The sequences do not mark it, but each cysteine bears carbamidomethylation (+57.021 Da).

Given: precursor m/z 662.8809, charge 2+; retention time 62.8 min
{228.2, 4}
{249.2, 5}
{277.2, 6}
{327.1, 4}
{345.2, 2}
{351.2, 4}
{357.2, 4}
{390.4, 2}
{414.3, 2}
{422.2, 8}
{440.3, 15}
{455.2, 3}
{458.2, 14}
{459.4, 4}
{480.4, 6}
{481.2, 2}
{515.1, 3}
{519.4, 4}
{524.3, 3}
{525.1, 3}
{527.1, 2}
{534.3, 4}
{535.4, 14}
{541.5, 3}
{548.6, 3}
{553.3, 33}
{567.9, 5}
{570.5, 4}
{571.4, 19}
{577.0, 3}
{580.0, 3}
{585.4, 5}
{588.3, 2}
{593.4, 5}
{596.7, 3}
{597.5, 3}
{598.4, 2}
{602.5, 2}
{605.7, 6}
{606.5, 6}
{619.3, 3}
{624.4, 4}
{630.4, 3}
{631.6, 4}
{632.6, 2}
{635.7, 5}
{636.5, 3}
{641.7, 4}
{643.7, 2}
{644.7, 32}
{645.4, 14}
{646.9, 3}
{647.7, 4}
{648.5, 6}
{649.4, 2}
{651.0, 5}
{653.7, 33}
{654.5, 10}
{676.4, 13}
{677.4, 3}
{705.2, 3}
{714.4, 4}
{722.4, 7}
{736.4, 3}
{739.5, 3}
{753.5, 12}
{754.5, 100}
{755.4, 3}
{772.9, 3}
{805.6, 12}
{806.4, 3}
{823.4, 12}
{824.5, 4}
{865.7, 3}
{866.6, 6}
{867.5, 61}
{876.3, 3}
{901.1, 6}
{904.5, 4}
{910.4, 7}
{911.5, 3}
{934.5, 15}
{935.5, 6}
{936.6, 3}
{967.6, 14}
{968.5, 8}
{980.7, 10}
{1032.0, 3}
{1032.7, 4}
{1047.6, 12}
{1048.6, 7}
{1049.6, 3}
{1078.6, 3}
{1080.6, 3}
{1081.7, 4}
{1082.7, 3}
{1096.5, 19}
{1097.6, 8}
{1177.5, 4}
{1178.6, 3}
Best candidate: ATATIIPSSINTK[+8.0142] (secure)
Precursor mass error: -1.3 ppm; Share of listed intensity explained: 40%; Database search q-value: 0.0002; Protein's organism: Staphylococcus aureus
Annotation:
- 754.5: y7
- 867.5: y8
- 653.7: parent-H2O++
- 553.3: y5-NH3 or b6-H2O
- 571.4: b6
- 440.3: b5-H2O
- 458.2: b5
- 980.7: y9
- 1081.7: y10
- 570.5: y5
- 327.1: b4-H2O
- 736.4: y7-H2O
- 1082.7: y10 isotope
- 345.2: b4

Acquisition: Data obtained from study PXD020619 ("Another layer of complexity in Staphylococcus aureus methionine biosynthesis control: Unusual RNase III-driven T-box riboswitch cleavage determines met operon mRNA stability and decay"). Species sampled: Staphylococcus aureus subsp. aureus str. Newman. Peptides were generated by digestion with trypsin. Fragmented using CID. Low-resolution MS/MS; allow 0.5 m/z on fragment masses.